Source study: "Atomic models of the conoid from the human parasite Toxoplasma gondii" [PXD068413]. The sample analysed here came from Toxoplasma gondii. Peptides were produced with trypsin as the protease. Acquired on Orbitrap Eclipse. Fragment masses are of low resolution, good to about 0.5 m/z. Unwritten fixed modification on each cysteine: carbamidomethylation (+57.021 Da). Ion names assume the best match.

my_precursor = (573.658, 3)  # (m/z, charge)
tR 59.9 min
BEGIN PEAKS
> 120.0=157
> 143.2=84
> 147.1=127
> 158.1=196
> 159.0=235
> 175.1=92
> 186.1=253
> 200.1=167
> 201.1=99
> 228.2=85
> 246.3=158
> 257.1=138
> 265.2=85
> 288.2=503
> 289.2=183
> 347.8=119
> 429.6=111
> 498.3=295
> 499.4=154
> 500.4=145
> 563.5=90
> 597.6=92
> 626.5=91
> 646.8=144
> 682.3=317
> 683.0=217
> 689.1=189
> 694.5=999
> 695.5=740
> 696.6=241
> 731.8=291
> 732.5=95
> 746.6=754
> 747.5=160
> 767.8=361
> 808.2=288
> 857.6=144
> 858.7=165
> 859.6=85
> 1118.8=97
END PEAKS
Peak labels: 147.1 -> y1 +K | 246.3 -> y2 +V | 563.5 -> y5 +AFV | 597.6 -> y10²⁺ | 646.8 -> y11²⁺ +V | 682.3 -> y12²⁺ +A | 731.8 -> y13²⁺ +V | 767.8 -> y14²⁺ +A | 186.1 -> b2 +NA | 257.1 -> b3 +A | 228.2 -> y2-H2O | 158.1 -> a2 | 498.3 -> a6 | 120.0 -> imm F
Proposed peptide: NAAVAVYRPVN(deam)AFVVK
How sure: 0.95
Lower-ranked matches: n/a
Mods: deamidation on N11
Matched intensity: 30%
Protein: Uncharacterized protein (TGME49_282180, A0A125YV77)
Protein's organism: Toxoplasma gondii
Order taken from the database: N1-A2, Y7-N11, A12-V14